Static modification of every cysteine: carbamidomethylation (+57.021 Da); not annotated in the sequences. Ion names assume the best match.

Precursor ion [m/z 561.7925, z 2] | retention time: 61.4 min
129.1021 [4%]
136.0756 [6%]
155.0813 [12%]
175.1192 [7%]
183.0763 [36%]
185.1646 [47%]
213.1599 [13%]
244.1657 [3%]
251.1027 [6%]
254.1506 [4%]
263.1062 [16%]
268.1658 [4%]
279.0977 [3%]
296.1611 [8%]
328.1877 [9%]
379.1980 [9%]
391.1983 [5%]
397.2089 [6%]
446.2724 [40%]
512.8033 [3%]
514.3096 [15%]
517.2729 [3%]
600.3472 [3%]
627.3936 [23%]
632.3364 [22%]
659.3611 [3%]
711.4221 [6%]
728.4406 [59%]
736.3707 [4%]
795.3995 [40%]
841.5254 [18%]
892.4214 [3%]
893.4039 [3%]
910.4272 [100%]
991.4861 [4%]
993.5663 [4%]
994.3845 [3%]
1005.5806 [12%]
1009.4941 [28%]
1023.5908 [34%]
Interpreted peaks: 175.12 y_1 | 446.27 y_4 | 632.34 y_6 | 795.40 y_7 | 910.43 y_8 | 1009.49 y_9 | 213.16 b_2 | 328.19 b_3 | 892.42 y_8-H2O | 893.40 y_8-NH3 | 991.49 y_9-H2O | 185.16 a_2 | 251.10 int DY-CO | 279.10 int DY | 136.08 Y immonium
Match: IVDYADGLTR
Probability correct: 99%
Molecular formula: C49H79N13O17
Calculated monoisotopic mass: 1121.5717 Da
Precursor mass error: -1.1 ppm
Protein: DM10 domain-containing protein (g.26667, A0A1B6FBE1)

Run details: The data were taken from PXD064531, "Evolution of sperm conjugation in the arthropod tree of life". Recorded for this sample: organism: Cuerna striata; material: spermatostyles (pooled from several males); extract: SDS-PAGE gel slice, in-gel tryptic digest; fraction: gel slice 4. Digestion was done with trypsin. The instrument used was Orbitrap Fusion Lumos.